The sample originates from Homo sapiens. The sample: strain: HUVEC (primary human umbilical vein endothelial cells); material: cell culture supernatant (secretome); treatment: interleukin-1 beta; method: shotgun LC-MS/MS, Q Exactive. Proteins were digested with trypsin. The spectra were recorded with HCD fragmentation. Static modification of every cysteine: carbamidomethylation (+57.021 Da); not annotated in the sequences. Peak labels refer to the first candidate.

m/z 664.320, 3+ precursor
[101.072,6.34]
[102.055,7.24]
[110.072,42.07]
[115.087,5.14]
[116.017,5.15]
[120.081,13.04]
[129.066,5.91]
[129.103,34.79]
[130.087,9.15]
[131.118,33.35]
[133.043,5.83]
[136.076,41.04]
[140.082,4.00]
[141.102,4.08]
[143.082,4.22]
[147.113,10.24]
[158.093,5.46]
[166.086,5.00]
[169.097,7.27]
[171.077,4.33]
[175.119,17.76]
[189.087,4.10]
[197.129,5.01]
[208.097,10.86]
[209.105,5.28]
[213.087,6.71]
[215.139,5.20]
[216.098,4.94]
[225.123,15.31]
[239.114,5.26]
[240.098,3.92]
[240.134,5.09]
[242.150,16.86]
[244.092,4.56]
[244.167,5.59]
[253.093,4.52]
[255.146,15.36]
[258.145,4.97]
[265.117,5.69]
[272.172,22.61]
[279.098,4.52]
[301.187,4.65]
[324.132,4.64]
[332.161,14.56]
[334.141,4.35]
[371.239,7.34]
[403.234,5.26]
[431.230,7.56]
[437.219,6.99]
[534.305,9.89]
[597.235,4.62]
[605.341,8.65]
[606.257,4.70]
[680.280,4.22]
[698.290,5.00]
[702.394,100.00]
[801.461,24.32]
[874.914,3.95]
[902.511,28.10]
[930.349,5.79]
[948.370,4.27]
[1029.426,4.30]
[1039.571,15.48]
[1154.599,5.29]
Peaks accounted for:
175.119  y1 +R
272.172  y2 +P
371.239  y3 +V
534.305  y4 +Y
605.341  y5 +A
702.394  y6 +P
801.461  y7 +V
902.511  y8 +T
1039.571  y9 +H
1154.599  y10 +D
242.150  b2 +IQ
158.093  y1-NH3
255.146  y2-NH3
225.123  b2-NH3
301.187  a3
141.102  internal-PA-CO
169.097  internal-PA
171.077  internal-ST-H2O
189.087  internal-ST
197.129  internal-VP
216.098  internal-QS
239.114  internal-HT
253.093  internal-DH
265.117  internal-TY
279.098  internal-YD
332.161  internal-PAY
431.230  internal-VPAY
101.072  immonium Q
110.072  immonium H
136.076  immonium Y
Candidate: IQSTYDQ(+0.98)DHTVPAYVPR 0.70; IQSTYDQDHTVPAYVPR with an M+1 precursor 0.30
Protein match: Target of Nesh-SH3 (ABI3BP, Q7Z7G0)